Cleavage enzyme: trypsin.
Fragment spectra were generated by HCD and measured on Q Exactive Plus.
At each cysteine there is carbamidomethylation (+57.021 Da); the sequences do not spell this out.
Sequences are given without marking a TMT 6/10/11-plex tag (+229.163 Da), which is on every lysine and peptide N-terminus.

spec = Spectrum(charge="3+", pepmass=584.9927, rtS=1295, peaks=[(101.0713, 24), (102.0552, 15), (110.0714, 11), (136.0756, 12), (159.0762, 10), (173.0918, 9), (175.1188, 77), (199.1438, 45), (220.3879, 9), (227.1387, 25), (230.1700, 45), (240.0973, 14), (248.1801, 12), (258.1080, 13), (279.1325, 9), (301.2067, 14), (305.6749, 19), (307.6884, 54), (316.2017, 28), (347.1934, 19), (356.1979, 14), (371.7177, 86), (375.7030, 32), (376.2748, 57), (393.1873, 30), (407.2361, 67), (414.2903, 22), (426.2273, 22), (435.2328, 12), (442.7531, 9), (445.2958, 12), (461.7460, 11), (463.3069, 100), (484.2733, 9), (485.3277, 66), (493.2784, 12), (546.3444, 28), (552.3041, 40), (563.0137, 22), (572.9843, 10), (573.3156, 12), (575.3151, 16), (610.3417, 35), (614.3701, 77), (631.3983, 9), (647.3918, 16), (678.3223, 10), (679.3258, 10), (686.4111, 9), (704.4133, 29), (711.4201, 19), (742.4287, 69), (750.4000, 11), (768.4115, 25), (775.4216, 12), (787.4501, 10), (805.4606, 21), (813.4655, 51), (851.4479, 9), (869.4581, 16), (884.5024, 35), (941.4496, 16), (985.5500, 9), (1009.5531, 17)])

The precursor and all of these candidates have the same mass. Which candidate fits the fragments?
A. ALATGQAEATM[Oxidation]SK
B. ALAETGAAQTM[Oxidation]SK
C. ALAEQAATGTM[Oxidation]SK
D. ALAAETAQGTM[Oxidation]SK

Answer C: ALAEQAATGTM[Oxidation]SK. Matched b and y fragment ions: 8 for A, 9 for B, 16 for C and 10 for D.

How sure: 99%
Marked peaks: 101.0713: Imm-Q | 102.0552: Imm-E | 159.0762: internal TG | 173.0918: internal AT | 230.1700: cleaved tag | 240.0973: internal EQ-H2O | 258.1080: internal EQ | 301.2067: b1 | 305.6749: y3 2+ | 347.1934: y4-H2O 2+ | 356.1979: y4 2+ | 375.7030: y5-H2O 2+ | 376.2748: y1 | 414.2903: b2 | 426.2273: y6-H2O 2+ | 435.2328: y6 2+ | 445.2958: y2-H2O | 461.7460: y7-H2O 2+ | 463.3069: y2 | 485.3277: b3 | 546.3444: y3-CH4SO | 610.3417: y3 | 614.3701: b4 | 647.3918: y4-CH4SO | 704.4133: y5-CH4SO | 742.4287: b5 | 750.4000: y5-H2O | 768.4115: y5 | 805.4606: y6-CH4SO | 813.4655: b6 | 851.4479: y6-H2O | 869.4581: y6 | 884.5024: b7 | 985.5500: b8